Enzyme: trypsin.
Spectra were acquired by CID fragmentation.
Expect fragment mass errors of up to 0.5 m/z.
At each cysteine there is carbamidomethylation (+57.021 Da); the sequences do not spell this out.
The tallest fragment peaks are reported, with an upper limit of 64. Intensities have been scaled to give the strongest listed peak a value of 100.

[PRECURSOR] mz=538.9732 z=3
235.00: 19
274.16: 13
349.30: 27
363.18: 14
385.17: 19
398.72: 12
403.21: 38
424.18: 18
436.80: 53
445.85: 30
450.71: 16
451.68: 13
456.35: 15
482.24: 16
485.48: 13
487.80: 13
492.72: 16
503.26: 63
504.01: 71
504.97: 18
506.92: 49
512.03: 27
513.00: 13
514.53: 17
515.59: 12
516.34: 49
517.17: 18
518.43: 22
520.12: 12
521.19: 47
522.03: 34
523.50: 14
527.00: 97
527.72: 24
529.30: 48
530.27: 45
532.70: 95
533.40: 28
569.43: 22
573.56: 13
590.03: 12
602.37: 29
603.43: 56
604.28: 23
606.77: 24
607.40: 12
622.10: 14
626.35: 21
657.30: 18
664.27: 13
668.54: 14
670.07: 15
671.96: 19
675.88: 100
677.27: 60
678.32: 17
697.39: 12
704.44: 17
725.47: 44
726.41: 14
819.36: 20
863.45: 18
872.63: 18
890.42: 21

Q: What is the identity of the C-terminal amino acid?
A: Arginine, written R.

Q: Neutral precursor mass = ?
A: Multiplying (m/z − 1.00728) by 3 gives a neutral mass of 1613.898 Da.

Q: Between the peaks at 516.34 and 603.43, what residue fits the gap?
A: The residue mass of serine (S) is 87.03, which matches the gap of 87.09.

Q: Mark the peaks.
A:
y2+: 274.16
y3+: 403.21
y4+: 516.34
y5+: 603.43
y6+: 704.44
y7+: 819.36
y8+: 890.42
y8++: 445.85
y11++: 573.56
b5+: 569.43
b6+: 626.35
b7+: 725.47
b7++: 363.18
b8++: 398.72
b9++: 456.35
b10++: 506.92
b12++: 606.77
y4+ 13C: 517.17
y5+ 13C: 604.28
b7+ 13C: 726.41

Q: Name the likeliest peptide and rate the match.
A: LKDIVGVADTSLEVR (0.99)

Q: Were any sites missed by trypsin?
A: 1, namely after K2.